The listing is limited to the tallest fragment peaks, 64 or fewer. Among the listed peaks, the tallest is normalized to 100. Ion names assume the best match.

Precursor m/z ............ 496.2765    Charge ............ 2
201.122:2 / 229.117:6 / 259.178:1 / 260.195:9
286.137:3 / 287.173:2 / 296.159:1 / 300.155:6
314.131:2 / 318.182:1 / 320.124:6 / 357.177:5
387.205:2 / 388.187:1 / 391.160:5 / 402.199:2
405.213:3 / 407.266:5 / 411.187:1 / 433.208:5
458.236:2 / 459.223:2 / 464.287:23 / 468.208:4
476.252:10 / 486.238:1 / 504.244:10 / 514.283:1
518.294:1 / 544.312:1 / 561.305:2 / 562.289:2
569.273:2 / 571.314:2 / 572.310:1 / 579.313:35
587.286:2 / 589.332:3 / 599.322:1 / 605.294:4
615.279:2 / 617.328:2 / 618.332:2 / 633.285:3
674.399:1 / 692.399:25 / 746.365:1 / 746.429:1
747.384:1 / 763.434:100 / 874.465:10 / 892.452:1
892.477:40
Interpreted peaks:
763.434  y7
892.477  y8
579.313  y5
692.399  y6
464.287  y4
874.465  y8-H2O
260.195  y2
229.117  b2
320.124  int DGF
300.155  b3
433.208  int LDGF
407.266  y3
357.177  int ALDG
201.122  a2
561.305  y5-H2O
562.289  y5-NH3
318.182  int GFL
Best candidate: VEALDGFLK
Estimated probability: 99%
Alternative assignments: none
Elemental formula: C46H74N10O14; Monoisotopic mass: 990.5386 Da; Intensity explained: 77%; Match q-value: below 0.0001; From protein: Glycine--tRNA ligase beta subunit (glyS, A0A0H3C804); Protein positions: 565-573; Measured neutral mass: 990.538 Da; Residues the ladder does not order: L8-K9

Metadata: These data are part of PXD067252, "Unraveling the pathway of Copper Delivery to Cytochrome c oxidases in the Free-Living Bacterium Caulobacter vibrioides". This one is from Caulobacter vibrioides NA1000. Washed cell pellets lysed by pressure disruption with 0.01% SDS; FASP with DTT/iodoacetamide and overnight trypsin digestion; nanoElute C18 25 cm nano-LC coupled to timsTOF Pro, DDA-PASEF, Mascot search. enzyme=trypsin. The instrument used was timsTOF Pro.